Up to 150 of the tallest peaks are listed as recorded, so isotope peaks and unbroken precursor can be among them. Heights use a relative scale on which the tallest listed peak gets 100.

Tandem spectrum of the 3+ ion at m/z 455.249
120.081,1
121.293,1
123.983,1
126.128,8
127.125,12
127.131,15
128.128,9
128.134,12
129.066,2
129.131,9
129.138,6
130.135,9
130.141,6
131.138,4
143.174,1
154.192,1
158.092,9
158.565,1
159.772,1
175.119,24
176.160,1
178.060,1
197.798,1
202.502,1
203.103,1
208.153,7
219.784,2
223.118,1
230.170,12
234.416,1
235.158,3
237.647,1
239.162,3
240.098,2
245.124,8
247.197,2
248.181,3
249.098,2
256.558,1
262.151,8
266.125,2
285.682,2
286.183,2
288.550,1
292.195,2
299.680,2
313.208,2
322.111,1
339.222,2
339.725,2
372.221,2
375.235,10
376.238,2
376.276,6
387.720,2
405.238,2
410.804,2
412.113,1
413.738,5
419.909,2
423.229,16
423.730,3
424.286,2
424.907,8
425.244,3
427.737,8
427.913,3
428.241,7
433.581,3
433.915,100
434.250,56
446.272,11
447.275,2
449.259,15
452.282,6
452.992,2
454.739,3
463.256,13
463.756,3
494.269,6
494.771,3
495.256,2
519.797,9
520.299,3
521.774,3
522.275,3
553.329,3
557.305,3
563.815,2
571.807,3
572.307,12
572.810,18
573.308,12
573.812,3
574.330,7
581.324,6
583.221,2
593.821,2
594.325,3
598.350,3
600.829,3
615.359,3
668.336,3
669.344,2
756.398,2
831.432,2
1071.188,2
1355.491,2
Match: [TMT6plex]-M[Oxidation]REQQALSR
Match confidence: confident
PTMs: a TMT 6/10/11-plex tag on the N-terminus and oxidation on M1
Matched intensity: 56%
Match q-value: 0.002
Precursor neutral mass: 1362.725 Da
Peaks accounted for: y1+ 175.119, y2+ 262.151, y3+ 375.235, y4+ 446.272, y5+ 574.330, y7+ 831.432, y8++ 494.269, b6++ 495.256, y1-NH3+ 158.092, y2-NH3+ 245.124, y5-NH3+ 557.305, b3-CH4SO+ 598.350, prec-CH4SO+++ 433.915, tag ion 230.170, reporter ion 126.128, reporter ion 127.125, reporter ion 127.131, reporter ion 128.128, reporter ion 128.134, reporter ion 129.131, reporter ion 129.138, reporter ion 130.135, reporter ion 130.141, reporter ion 131.138, y3+ isotope 376.238, prec-CH4SO+++ isotope 434.250, y4+ isotope 447.275, y8++ isotope 494.771

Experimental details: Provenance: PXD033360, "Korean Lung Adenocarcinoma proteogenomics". The sample originates from Homo sapiens. Sample details: material: lung tissue; clinical group: never-smoker lung adenocarcinoma without EGFR or ALK alteration; extract: tryptic peptides, high-pH reversed-phase fraction, global proteome; fraction: 16. The digesting enzyme was trypsin. The spectra come from Q Exactive, and fragmentation was by HCD.